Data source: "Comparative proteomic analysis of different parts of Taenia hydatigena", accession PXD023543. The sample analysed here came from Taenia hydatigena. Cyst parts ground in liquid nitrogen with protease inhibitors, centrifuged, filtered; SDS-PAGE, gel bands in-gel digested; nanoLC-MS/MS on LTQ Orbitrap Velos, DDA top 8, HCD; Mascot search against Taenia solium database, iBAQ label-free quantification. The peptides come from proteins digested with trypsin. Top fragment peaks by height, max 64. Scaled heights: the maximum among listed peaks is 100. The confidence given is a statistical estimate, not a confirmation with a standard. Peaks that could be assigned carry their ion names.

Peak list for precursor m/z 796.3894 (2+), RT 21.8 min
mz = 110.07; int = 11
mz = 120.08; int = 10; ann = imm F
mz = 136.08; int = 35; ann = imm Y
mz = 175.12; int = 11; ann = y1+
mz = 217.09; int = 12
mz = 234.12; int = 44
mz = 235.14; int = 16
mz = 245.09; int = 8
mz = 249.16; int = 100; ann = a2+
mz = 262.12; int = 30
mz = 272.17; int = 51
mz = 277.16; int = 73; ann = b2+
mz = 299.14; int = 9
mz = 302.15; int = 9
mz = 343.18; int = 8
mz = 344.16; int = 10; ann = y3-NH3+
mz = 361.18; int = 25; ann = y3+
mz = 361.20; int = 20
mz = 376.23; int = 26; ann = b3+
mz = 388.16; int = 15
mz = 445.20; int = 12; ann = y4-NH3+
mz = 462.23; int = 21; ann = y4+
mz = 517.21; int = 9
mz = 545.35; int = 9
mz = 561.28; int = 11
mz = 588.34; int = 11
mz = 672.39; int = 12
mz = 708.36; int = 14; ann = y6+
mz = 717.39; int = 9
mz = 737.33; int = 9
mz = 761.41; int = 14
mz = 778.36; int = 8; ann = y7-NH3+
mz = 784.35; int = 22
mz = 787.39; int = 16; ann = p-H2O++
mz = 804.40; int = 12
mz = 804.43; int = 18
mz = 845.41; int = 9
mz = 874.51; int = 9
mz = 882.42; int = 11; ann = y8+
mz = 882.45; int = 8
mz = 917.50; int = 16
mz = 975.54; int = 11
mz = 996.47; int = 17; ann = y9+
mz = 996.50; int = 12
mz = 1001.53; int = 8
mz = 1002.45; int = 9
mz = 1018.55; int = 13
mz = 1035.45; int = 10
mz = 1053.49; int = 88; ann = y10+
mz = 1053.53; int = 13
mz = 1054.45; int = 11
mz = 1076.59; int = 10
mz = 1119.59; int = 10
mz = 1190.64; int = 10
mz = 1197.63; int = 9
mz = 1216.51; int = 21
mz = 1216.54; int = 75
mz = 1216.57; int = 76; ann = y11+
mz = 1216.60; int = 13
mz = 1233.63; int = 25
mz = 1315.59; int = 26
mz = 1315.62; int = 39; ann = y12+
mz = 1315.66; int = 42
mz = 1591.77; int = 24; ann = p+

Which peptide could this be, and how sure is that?
YIVYGNSSFVTGER
Confidence in the match: very strong, 99%

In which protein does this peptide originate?
Synaptic vesicle membrane protein VAT-1 homolog-like (TcWFU_007601, A0ABR4Q459, Taenia crassiceps), residues 351 to 364; it is shared, with other genes numbering 1.

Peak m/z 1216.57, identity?
The m/z 1216.57 peak is y11+, meaning the last 11 residues (YGNSSFVTGER), charge 1+.